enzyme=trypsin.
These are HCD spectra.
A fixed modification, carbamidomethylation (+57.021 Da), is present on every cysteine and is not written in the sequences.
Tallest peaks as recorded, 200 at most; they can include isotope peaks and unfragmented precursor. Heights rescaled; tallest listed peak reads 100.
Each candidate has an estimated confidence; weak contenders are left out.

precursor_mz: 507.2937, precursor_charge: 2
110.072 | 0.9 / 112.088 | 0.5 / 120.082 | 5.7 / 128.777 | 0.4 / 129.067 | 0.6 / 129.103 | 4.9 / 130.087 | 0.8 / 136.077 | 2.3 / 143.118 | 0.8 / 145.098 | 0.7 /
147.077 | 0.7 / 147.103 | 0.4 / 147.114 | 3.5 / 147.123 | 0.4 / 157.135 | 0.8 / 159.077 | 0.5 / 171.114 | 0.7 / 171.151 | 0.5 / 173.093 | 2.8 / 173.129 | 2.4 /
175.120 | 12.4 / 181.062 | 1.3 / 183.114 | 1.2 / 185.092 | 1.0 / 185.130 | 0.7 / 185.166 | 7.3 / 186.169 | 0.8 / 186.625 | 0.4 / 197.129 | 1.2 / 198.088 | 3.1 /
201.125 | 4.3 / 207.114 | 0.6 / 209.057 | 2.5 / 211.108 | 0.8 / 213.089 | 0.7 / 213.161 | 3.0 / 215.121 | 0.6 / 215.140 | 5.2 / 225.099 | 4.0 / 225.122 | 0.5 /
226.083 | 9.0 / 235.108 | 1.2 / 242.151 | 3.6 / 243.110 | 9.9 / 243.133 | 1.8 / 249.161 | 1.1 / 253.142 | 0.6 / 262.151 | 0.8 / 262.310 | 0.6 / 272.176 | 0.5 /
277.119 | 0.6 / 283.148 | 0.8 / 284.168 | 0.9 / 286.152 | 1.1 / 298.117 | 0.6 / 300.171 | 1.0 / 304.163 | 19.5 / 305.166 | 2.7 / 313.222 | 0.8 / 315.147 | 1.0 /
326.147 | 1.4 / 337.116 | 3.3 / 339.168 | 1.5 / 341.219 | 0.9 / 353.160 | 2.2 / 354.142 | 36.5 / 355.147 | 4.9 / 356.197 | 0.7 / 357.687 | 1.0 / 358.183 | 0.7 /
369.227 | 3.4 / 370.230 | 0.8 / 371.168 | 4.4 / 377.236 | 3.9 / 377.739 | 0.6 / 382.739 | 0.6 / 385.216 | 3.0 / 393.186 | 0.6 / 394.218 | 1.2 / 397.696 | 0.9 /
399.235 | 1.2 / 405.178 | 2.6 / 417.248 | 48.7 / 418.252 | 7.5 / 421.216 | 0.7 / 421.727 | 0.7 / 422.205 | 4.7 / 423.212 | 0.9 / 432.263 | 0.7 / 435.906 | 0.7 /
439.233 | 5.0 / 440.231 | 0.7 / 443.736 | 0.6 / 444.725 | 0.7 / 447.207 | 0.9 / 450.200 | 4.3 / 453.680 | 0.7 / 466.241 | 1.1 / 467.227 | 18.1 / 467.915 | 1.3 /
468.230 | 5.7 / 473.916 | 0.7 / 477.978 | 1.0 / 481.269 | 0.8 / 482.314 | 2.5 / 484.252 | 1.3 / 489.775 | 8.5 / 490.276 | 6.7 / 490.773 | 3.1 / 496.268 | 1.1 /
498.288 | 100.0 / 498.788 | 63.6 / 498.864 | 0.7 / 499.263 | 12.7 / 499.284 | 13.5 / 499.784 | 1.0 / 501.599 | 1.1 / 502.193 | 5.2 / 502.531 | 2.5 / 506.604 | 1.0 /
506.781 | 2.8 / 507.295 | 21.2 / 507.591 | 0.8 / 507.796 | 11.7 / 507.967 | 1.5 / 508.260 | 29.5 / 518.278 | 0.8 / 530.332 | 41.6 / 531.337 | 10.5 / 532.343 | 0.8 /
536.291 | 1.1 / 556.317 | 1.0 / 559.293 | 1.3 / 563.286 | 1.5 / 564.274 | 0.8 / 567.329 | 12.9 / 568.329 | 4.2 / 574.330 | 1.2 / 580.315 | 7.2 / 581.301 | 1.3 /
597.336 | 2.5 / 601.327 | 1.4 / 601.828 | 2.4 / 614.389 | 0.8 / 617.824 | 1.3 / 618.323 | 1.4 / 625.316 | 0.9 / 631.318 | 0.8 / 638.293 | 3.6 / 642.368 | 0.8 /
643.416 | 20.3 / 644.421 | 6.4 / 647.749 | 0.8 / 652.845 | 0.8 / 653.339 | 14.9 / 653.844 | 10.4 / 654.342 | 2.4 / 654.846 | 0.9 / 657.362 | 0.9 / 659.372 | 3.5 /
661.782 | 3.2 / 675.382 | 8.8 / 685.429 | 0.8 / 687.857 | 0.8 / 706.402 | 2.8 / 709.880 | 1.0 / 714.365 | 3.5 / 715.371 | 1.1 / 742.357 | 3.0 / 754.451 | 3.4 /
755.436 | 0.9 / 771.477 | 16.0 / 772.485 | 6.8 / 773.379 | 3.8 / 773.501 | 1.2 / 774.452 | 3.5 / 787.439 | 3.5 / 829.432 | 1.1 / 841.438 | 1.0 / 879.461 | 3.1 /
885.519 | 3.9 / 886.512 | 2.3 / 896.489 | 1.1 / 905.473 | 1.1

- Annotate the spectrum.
  498.29,precursor-H2O++
498.79,precursor-H2O++ isotope
417.25,y3
530.33,y4
354.14,b3-NH3
507.30,precursor++
643.42,y5
304.16,y2
467.23,b4-NH3
771.48,y6
175.12,y1
507.80,precursor++ isotope
531.34,y4 isotope
243.11,b2
226.08,b2-NH3
418.25,y3 isotope
580.32,b5-NH3
772.49,y6 isotope
644.42,y5 isotope
468.23,b4-NH3 isotope
215.14,int LE-CO
355.15,b3-NH3 isotope
371.17,b3
225.10,b2-H2O
377.24,y6-H2O++
885.52,y7
242.15,int QL
754.45,y6-NH3
305.17,y2 isotope
597.34,b5
353.16,b3-H2O
243.13,int LE
484.25,b4
399.24,y3-H2O
466.24,b4-H2O
286.15,y2-H2O
532.34,y4 2nd isotope
356.20,int NQL
377.74,y6-H2O++ isotope
225.12,int LE-H2O
112.09,imm. R-NH3

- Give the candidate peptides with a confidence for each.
  QNQLLLER - 0.99

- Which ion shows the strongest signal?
  What appears at m/z 498.288 is precursor-H2O++, namely the whole peptide after loss of water.

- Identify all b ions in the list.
  b2, b3, b4 and b5.

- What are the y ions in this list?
  y1, y2, y3, y4, y5, y6 and y7.